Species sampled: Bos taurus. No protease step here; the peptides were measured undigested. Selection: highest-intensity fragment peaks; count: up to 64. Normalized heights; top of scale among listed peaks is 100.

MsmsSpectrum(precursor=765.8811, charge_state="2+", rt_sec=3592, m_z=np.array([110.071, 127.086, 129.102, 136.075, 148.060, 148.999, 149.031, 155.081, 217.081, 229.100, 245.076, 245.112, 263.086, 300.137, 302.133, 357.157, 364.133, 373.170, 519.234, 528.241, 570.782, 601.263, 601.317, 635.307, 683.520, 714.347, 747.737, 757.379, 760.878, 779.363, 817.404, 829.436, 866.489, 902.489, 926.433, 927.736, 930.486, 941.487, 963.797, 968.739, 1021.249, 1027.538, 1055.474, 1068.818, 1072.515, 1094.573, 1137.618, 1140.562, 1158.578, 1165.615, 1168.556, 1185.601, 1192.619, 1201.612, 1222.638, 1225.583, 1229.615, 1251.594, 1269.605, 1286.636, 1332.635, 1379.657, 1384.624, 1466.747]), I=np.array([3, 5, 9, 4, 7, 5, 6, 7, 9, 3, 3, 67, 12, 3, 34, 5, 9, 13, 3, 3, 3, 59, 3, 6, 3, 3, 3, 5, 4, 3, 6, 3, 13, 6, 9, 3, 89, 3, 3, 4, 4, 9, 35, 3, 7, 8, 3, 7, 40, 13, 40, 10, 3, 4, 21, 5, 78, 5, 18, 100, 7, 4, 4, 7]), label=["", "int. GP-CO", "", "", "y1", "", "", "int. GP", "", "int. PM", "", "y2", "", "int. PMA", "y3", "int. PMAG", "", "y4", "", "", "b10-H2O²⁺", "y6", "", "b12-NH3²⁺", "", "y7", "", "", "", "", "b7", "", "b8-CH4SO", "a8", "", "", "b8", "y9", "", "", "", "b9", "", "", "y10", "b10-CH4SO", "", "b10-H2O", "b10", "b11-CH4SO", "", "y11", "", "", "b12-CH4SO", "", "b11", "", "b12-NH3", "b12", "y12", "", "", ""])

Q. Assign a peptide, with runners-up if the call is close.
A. TPM[+15.9949]LMRALPMAGPE, 0.95
Further peaks fit a co-eluting peptide: GDSSIRYFEITDE (2+), giving y2 263.086, y3 364.133, b7 779.363, b8 926.433, b9 1055.474, b10 1168.556, b12 1384.624